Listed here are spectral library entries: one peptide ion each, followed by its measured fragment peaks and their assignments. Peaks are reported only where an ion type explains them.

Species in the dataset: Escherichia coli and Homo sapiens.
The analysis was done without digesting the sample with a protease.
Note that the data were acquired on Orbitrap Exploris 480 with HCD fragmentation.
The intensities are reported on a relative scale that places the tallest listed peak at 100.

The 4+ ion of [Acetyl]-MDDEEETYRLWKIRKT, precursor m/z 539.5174
mz[136.0757]=29 imm Y
mz[146.0634]=85 a1
mz[159.0920]=17 imm W
mz[174.0583]=57 b1
mz[203.0661]=37 DD-CO internal
mz[217.0813]=13 DE-CO internal
mz[231.0615]=52 DD internal
mz[241.0815]=9 EE-H2O internal
mz[245.0773]=15 DE internal
mz[259.0924]=9 EE internal
mz[360.1028]=20 DDE internal
mz[517.3489]=15 y4
mz[550.8573]=9 y8++
mz[584.6533]=9 y13+++
mz[623.8776]=7 y9-NH3++
mz[632.3862]=25 y9++
mz[645.4448]=11 y5
mz[661.3391]=37 y15+++
mz[682.9120]=48 y10++
mz[738.4217]=14 y11-H2O++
mz[747.4338]=79 y11++
mz[802.9462]=15 y12-H2O++
mz[803.4481]=21 y12-NH3++
mz[811.9550]=100 y12++
mz[831.5256]=11 y6
mz[867.4701]=19 y13-H2O++
mz[867.9680]=24 y13-NH3++
mz[876.4762]=59 y13++
mz[933.9962]=6 y14++
Posterior probability: 0.99

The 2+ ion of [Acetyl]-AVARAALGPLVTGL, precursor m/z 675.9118
mz[131.0820]=5 TG-CO internal
mz[132.1020]=12 y1
mz[155.0823]=4 GP internal
mz[159.0767]=26 TG internal
mz[171.1131]=4 y2-H2O
mz[173.1286]=9 VT-CO internal
mz[183.1134]=4 VT-H2O internal
mz[183.1491]=11 PL-CO internal
mz[189.1235]=20 y2
mz[201.1235]=17 VT internal
mz[211.1441]=8 PL internal
mz[268.1661]=9 LGP internal
mz[272.1614]=3 y3-H2O
mz[290.1712]=29 y3
mz[310.2129]=4 PLV internal
mz[376.7241]=14 b8++
mz[389.2396]=3 y4
mz[411.2599]=4 PLVT internal
mz[425.2515]=13 b9++
mz[468.2844]=5 PLVTG internal
mz[511.2999]=4 b5
mz[554.3403]=5 a6
mz[581.8517]=6 b12++
mz[582.3387]=23 b6
mz[656.3973]=5 y7
mz[667.4263]=15 a7
mz[695.4209]=47 b7
mz[752.4422]=100 b8
mz[934.5844]=22 a10
mz[962.5793]=97 b10
mz[1033.6522]=39 a11
mz[1061.6493]=53 b11
mz[1162.6880]=5 b12
mz[1219.7195]=4 b13
Posterior probability: 0.99

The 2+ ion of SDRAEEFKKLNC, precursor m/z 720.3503
mz[120.0804]=6 imm F
mz[228.1345]=10 LN internal
mz[236.0705]=10 y2
mz[349.1523]=9 y3
mz[359.1653]=7 b3
mz[477.2505]=25 y4
mz[537.2721]=19 b9-H2O++
mz[546.2787]=49 b9++
mz[559.2432]=9 b5
mz[593.8151]=32 b10-H2O++
mz[602.8198]=100 b10++
mz[605.3486]=7 y5
mz[619.3229]=16 y10++
mz[651.3295]=17 b11-NH3++
mz[659.8405]=35 b11++
mz[688.2874]=29 b6
mz[711.3393]=19 precursor-H2O++
mz[711.8407]=50 precursor-NH3++
mz[835.3602]=35 b7
mz[963.4529]=83 b8
mz[1091.5494]=32 b9
Posterior probability: 0.99

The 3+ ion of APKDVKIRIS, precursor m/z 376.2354
mz[141.1026]=13 a2
mz[169.0972]=11 b2
mz[226.1556]=21 PK internal
mz[228.1716]=5 VK internal
mz[244.1298]=10 KD internal
mz[270.1928]=4 IR internal
mz[279.1832]=3 b3-H2O
mz[297.1906]=7 b3
mz[300.1974]=9 y5-NH3++
mz[308.7108]=21 y5++
mz[341.1812]=36 PKD internal
mz[352.5568]=33 y9+++
mz[357.2250]=4 y3-H2O
mz[358.2454]=54 y6++
mz[370.5605]=3 precursor-NH3+++
mz[394.2093]=6 b4-H2O
mz[412.2176]=51 b4
mz[415.7582]=5 y7++
mz[440.2510]=6 PKDV internal
mz[471.2949]=11 y4-NH3
mz[479.8062]=35 y8++
mz[488.3196]=100 y4
mz[511.2898]=4 b5
mz[519.3268]=3 y9-H2O++
mz[519.8239]=5 y9-NH3++
mz[528.3328]=70 y9++
mz[568.3463]=5 PKDVK internal
mz[616.4154]=41 y5
mz[715.4821]=18 y6
mz[830.5107]=42 y7
mz[958.6061]=6 y8
Posterior probability: 0.99